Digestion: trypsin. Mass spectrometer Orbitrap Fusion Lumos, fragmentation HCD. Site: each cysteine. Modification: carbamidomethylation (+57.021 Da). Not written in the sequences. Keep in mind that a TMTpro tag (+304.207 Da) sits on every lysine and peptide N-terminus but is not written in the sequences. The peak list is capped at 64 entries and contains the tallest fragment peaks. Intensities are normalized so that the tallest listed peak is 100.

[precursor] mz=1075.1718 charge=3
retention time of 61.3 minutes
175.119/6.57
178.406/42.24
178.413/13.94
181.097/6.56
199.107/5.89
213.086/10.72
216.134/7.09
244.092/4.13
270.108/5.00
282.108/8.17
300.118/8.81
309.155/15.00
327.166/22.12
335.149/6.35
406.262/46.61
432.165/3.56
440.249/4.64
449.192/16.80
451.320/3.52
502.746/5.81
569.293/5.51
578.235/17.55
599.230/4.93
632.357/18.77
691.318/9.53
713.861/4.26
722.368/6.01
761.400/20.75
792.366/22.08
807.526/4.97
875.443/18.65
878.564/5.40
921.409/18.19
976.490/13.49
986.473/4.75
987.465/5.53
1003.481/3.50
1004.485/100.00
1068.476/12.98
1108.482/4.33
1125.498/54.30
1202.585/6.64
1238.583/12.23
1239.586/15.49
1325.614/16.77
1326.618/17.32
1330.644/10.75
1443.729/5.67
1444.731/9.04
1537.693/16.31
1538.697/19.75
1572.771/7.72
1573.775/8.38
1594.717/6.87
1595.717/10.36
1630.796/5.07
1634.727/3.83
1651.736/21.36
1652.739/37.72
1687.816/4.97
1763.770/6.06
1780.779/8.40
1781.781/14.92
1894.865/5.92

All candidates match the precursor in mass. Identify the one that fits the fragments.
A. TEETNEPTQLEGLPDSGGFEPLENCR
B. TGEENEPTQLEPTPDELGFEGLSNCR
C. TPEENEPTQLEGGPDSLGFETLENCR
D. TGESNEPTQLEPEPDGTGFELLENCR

C = TPEENEPTQLEGGPDSLGFETLENCR.

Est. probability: 99%
Peak assignments: y1 175.119, y2 335.149, y3 449.192, y4 578.235, y5 691.318, y6 792.366, y7 921.409, y8 1068.476, y9 1125.498, y10 1238.583, y11 1325.614, y13 1537.693, y14 1594.717, y15 1651.736, y16 1780.779, b1 406.262, b3 632.357, b4 761.400, b5 875.443, b6 1004.485, b8 1202.585, b9 1330.644, b10 1443.729, b11 1572.771, y3-NH3 432.165, b6-H2O 986.473, b6-NH3 987.465, a6 976.490, int(PT-H2O) 181.097, int(PT) 199.107, int(PD) 213.086, int(EN) 244.092, int(GPD) 270.108, int(PDS-H2O) 282.108, int(PDS) 300.118, int(PTQ-H2O) 309.155, int(PTQ) 327.166, int(PTQL) 440.249, int(PTQLE) 569.293, int(PEENE) 599.230, y10 13C 1239.586, y11 13C 1326.618, b10 13C 1444.731, y13 13C 1538.697, b11 13C 1573.775, y14 13C 1595.717, y15 13C 1652.739, y16 13C 1781.781